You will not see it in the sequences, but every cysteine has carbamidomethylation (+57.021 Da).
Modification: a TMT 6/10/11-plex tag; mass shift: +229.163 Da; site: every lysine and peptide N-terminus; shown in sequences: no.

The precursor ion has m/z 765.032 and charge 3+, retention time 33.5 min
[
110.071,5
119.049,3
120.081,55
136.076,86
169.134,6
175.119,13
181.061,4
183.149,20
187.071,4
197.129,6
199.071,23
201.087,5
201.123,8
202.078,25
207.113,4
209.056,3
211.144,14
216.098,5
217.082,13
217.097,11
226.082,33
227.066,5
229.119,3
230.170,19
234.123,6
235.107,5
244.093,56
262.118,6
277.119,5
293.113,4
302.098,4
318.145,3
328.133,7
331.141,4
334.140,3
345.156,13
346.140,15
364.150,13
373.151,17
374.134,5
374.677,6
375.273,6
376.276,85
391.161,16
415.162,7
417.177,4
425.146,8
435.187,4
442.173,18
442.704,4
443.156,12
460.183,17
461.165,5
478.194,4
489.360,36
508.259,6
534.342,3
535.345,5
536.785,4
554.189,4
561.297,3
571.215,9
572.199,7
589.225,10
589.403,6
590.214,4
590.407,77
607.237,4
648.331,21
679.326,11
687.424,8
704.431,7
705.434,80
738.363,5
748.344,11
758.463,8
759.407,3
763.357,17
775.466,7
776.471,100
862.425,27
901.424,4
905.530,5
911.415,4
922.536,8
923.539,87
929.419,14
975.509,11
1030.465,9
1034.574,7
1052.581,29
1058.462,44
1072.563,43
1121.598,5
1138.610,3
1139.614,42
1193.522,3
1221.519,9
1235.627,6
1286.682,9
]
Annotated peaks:
175.119	y1 +R
561.297	y5
648.331	y6 +S
763.357	y7 +D
862.425	y8 +V
975.509	y9 +I
1072.563	y10 +P
536.785	y10++
1235.627	y11 +Y
508.259	b2 +YD
679.326	b4 +GN
929.419	b6 +SY
1058.462	b7 +E
1221.519	b8 +Y
748.344	b5-H2O
911.415	b6-H2O
901.424	a6
1030.465	a7
1193.522	a8
136.076	immonium Y
230.170	cleaved tag
Assignment: YDGNSYEYPIVDSTIGDR (confidence 99%)
Calculated monoisotopic mass: 2292.0749 Da | Backbone bonds with an ion: 11 of 17 | Measured neutral mass: 2292.074 Da | Cleavage: one end was not made by the enzyme

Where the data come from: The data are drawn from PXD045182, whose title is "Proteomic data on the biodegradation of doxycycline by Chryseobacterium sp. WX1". Sample source (organism): Chryseobacterium sp. P567. The sample: strain: WX1; material: cells; time: 24 h; medium: doxycycline degradation medium. Proteins were cut into peptides with trypsin. Tandem mass spectra were obtained on Orbitrap Exploris 480 by means of HCD fragmentation.